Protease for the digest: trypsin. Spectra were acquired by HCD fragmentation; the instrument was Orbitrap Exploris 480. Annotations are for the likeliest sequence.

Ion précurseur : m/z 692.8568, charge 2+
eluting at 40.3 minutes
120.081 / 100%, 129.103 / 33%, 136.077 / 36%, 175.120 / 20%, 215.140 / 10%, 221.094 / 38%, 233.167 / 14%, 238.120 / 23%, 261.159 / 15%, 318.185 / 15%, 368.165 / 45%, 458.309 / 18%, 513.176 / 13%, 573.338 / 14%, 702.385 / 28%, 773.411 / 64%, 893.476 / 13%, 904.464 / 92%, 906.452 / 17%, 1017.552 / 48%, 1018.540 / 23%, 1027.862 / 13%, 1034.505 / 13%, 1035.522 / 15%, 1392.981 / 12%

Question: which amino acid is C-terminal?
R, arginine.

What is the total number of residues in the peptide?
Residues: 12.

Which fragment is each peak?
{"y1 +R": 175.120, "y4 +VLA": 458.309, "y5 +D": 573.338, "y6 +E": 702.385, "y7 +A": 773.411, "y8 +M": 904.464, "y9 +L": 1017.552, "b2 +YG": 221.094, "b3 +F": 368.165, "internal FL-28": 233.167, "internal FL": 261.159, "internal GFL": 318.185, "imm. F": 120.081, "imm. Y": 136.077}

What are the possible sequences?
YGFLMAEDVLAR (0.99)